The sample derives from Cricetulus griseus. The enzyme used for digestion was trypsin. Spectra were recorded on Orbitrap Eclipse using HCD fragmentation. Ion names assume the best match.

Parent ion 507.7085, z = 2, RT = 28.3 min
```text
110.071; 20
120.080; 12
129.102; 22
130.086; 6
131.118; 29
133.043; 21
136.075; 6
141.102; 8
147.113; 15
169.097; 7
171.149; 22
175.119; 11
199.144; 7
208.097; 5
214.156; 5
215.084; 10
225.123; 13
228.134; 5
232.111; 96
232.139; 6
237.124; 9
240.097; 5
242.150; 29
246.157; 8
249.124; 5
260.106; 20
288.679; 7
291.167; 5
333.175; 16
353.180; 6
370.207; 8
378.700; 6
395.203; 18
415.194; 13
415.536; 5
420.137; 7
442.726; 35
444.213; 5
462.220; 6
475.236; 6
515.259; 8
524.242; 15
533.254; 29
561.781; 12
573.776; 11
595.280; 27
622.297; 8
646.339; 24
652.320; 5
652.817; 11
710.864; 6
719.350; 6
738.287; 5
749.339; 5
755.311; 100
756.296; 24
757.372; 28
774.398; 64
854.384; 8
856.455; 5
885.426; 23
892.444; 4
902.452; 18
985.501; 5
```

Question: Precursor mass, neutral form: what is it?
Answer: Using (m/z − 1.00728) × 2, the mass is 1013.402 Da.

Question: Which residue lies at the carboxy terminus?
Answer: Arginine, i.e. R.

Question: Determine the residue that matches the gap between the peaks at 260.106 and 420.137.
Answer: The separation is 160.031, consistent with cysteine (C) with carbamidomethylation at residue mass 160.031.

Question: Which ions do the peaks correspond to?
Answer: {"y1 +R": 175.119, "y3 +GY": 395.203, "y4 +E": 524.242, "y5 +A": 595.280, "y6 +C[Carbamidomethyl]": 755.311, "y7 +V": 854.384, "b2 +C[Carbamidomethyl]V": 260.106, "b3 +C[Carbamidomethyl]": 420.137, "y6-NH3": 738.287, "a1": 133.043, "a2": 232.111, "Y immonium": 136.075}

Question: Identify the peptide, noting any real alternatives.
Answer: C[Carbamidomethyl]VC[Carbamidomethyl]AEGYR
Confidence: high
Further peaks fit a co-eluting peptide: IQQIAEGEK [z=2] - y1 147.113, b2 242.150, y3 333.175, b3 370.207, y4 462.220, y5 533.254, y6 646.339, y7 774.398, y8 902.452